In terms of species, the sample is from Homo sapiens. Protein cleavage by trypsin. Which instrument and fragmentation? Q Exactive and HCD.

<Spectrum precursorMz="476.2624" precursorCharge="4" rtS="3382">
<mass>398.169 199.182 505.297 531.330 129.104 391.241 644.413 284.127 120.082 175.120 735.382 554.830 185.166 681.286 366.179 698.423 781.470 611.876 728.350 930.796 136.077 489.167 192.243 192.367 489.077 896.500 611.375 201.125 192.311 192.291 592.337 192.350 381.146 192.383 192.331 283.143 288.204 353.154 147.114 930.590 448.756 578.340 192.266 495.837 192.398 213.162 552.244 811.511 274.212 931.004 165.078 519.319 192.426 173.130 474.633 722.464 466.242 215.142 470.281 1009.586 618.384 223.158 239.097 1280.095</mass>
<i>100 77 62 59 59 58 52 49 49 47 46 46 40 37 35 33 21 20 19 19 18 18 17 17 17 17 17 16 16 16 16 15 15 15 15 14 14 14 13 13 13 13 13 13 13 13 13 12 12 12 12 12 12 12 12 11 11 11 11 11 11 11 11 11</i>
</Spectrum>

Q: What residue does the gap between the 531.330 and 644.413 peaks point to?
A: Gap: 113.083 | Match: leucine or isoleucine (L/I) | Residue mass: 113.084

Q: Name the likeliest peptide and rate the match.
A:
1. DPANPGELVLDHIVERK (98%)

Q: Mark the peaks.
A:
129.10,y1-H2O
147.11,y1
283.14,int. PAN
284.13,b3
366.18,int. LDH
381.15,b4-NH3
391.24,y6++
398.17,b4
448.76,y7++
505.30,y8++
531.33,y4
552.24,b6
554.83,y9++
611.38,y10++
611.88,y10++ isotope
644.41,y5
681.29,b7
781.47,y6
896.50,y7
1009.59,y8

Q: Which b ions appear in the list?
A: b3, b4, b6 and b7.

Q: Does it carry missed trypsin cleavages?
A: Missed sites: 1, after R16.

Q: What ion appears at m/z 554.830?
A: For m/z 554.830, the assignment is y9++: the last 9 residues (VLDHIVERK), charge 2+.

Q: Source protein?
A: Structure-specific endonuclease subunit MUS81 (MUS81, Q96NY9), residues 319 to 335.